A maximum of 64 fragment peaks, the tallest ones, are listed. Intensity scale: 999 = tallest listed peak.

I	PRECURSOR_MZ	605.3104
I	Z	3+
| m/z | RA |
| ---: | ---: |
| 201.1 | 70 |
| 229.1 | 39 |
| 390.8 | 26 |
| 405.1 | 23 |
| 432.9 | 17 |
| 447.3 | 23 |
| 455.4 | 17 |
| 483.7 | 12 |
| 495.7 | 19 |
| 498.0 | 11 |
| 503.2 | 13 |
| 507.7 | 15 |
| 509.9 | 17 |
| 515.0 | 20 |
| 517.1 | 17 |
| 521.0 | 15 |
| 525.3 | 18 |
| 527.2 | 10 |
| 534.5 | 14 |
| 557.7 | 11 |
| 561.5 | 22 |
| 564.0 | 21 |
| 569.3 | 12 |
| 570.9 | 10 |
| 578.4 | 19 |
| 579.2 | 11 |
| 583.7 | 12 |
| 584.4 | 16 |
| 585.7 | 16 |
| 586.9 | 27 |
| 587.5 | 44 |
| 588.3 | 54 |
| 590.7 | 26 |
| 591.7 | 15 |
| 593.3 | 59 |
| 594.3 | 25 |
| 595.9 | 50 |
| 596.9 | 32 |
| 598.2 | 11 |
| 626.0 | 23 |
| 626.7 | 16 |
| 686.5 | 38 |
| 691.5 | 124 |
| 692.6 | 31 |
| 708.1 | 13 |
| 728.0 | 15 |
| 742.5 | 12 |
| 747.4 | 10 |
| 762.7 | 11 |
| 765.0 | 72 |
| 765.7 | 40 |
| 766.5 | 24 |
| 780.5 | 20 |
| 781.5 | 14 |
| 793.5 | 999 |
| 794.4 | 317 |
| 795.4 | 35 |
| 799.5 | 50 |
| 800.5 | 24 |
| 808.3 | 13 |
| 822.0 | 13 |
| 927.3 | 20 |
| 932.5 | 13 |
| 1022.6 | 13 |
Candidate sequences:
1. DIGFMEEVIPNHVSVK	0.99
Calculated mass: 1812.9080 Da | Backbone bonds with an ion: 6 of 15 | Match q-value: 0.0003 | From protein: Carbamoyl phosphate synthase arginine-specific large chain, chloroplastic (KP509_04G106800, A0A8T2V0C5) | Location: 1017-1032 | Precursor neutral mass: 1812.909 Da | Residues the ladder does not order: D1-I2, E6-V8, P10-K16
Fragment annotation:
mz,ion
780.5,y7
390.8,y7(2+)
447.3,y8(2+)
626.0,y11(2+)
691.5,y12(2+)
765.0,y13(2+)
793.5,y14(2+)
229.1,b2
201.1,a2

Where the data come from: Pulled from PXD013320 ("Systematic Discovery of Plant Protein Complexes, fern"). The sample originates from Ceratopteris richardii. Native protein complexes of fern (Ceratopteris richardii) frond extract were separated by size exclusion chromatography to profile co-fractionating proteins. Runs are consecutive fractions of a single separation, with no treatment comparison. Experimental condition: run type: fraction series; material: frond extract; extract: native extract, size exclusion chromatography. enzyme=trypsin. MS used: Orbitrap Fusion. The fragment scans are low resolution (about ±0.5 m/z).